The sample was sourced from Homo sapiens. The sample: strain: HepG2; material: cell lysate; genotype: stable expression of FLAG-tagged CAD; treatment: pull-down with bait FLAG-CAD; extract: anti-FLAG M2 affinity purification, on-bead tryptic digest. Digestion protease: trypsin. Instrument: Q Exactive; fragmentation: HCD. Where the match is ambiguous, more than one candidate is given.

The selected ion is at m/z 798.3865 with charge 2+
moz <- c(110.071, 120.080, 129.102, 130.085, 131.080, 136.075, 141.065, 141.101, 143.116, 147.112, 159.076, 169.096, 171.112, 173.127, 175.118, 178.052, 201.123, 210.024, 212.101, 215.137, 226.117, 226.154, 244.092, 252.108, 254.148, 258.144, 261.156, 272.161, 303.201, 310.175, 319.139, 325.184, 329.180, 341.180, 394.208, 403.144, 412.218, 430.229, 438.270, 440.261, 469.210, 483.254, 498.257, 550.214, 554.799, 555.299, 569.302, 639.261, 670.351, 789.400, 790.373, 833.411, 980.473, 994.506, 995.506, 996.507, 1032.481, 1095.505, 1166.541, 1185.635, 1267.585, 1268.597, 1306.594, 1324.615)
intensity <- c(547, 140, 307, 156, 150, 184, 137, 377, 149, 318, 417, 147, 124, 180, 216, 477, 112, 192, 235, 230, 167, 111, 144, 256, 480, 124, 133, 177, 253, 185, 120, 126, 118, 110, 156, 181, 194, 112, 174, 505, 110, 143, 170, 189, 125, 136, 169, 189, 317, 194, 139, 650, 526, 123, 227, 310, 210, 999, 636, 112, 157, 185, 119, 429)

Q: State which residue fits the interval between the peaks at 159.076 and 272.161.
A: The observed gap, 113.085, agrees with the residue mass of leucine or isoleucine (L/I), 113.084.

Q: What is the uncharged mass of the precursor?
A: With 1.00728 as the proton mass, (m/z − 1.00728) × 2 = 1594.758 Da.

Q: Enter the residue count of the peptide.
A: 15 residues.

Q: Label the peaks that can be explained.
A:
- y(1), 147.11
- y(3), 303.20
- y(4), 440.26
- y(5), 569.30
- y(6), 670.35
- y(7), 833.41
- y(8), 980.47
- y(9), 1095.51
- y(10), 1166.54
- y(11), 1267.59
- y(12), 1324.62
- b(2), 159.08
- b(3), 272.16
- b(4), 329.18
- b(5), 430.23
- y(1)-18, 129.10
- y(1)-17, 130.09
- y(12)-18, 1306.59
- b(2)-18, 141.07
- b(3)-18, 254.15
- b(5)-18, 412.22
- b(6)-18, 483.25
- a(2), 131.08
- int LG-28, 143.12
- int LG, 171.11
- int SL-28, 173.13
- int SL, 201.12
- int SLG, 258.14
- imm. H, 110.07
- imm. F, 120.08
- imm. Y, 136.08
- y(11) 13C, 1268.60

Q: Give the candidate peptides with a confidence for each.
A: ASLGTADFYTEHGVK
Match probability: 99%

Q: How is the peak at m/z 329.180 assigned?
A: What appears at m/z 329.180 is b(4), namely the first 4 residues (ASLG), charge 1+.

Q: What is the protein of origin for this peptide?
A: Multifunctional protein CAD (CAD, P27708), residues 1344 to 1358.